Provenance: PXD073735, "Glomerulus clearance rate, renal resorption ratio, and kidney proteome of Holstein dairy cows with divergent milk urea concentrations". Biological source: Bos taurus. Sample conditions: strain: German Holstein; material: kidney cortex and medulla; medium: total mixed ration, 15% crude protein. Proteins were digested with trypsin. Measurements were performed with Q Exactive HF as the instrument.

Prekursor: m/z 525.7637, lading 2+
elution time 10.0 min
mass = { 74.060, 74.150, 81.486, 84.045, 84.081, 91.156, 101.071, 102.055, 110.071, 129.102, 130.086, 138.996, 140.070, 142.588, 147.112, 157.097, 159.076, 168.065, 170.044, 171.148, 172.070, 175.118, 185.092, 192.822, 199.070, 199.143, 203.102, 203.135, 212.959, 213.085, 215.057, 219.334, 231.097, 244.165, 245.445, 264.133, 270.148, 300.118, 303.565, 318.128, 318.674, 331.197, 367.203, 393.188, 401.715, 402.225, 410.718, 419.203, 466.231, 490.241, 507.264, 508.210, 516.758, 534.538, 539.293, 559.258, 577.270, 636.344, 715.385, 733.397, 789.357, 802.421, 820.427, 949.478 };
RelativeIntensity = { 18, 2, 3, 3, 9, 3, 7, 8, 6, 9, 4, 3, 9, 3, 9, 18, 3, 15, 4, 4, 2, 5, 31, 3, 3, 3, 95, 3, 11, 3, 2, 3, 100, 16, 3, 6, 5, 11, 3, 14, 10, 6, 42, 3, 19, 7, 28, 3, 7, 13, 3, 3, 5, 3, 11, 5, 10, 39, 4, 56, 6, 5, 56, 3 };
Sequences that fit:
#1 TESPPHASPK 99%
Chemical formula: C45H71N13O16
Calculated monoisotopic mass: 1049.5142 Da
Precursor mass error: -1.3 ppm
Bond coverage: 8 of 9
Source protein: Argininosuccinate lyase (ASL, Q3SZJ0)
Species: Bos taurus
Cleavage: one end was not made by the enzyme
Order not shown by the fragments: H6-A7
Assigned peaks: 74.06 -> a1, 84.05 -> immonium E-H2O, 84.08 -> immonium K-NH3, 102.06 -> immonium E, 110.07 -> immonium H, 129.10 -> y1-H2O, 130.09 -> y1-NH3, 147.11 -> y1, 157.10 -> int SP-CO, 159.08 -> int AS, 185.09 -> int SP, 203.10 -> a2, 213.09 -> b2-H2O, 231.10 -> b2, 244.17 -> y2, 270.15 -> y5^2, 300.12 -> b3-H2O, 318.13 -> b3, 318.67 -> y6^2, 331.20 -> y3, 367.20 -> y7^2, 393.19 -> int PHAS, 401.72 -> y8-H2O^2, 410.72 -> y8^2, 419.20 -> int SPPH, 466.23 -> y9-H2O^2, 490.24 -> int PPHAS, 516.76 -> precursor-H2O^2, 539.29 -> y5, 636.34 -> y6, 715.39 -> y7-H2O, 733.40 -> y7, 789.36 -> b8-H2O, 802.42 -> y8-H2O, 820.43 -> y8, 949.48 -> y9